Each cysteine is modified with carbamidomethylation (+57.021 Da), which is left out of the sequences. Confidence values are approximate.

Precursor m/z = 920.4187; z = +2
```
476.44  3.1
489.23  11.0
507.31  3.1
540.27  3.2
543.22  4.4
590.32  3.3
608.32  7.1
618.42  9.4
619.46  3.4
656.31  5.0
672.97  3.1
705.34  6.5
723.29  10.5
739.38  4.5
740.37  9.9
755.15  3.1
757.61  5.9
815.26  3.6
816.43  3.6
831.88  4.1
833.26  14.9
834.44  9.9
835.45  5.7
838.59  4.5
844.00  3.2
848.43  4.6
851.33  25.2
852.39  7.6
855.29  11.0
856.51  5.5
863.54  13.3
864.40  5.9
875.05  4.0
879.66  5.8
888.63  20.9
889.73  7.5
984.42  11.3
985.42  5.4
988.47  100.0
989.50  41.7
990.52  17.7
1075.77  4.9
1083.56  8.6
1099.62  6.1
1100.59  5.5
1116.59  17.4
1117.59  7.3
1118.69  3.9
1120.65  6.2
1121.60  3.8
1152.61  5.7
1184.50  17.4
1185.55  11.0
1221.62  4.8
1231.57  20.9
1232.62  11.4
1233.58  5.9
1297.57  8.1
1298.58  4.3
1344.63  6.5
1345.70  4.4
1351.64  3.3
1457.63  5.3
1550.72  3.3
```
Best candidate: IPTACITVEDAEM[Oxidation]MSR
Probability correct: 55%
Competing matches: IPTACITVEDAEMM[Oxidation]SR, 40%
From protein: Carboxypeptidase Q (CPQ, Q9Y646)
Precursor neutral mass: 1838.823 Da
Annotated peaks (top candidate):
- 540.27: y4
- 543.22: b5
- 656.31: b6
- 723.29: y6-17
- 739.38: b7-18
- 740.37: y6
- 838.59: b8-18
- 855.29: y7
- 856.51: b8
- 984.42: y8
- 1083.56: y9
- 1100.59: b10
- 1184.50: y10
- 1185.55: y10+i
- 1297.57: y11
- 1298.58: y11+i
- 1457.63: y12
- 1550.72: a14

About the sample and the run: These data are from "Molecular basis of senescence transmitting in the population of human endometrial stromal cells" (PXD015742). The specimen is from Homo sapiens. The peptides come from proteins digested with trypsin. Source instrument: LTQ Orbitrap Velos. Expect fragment mass errors of up to 0.5 m/z.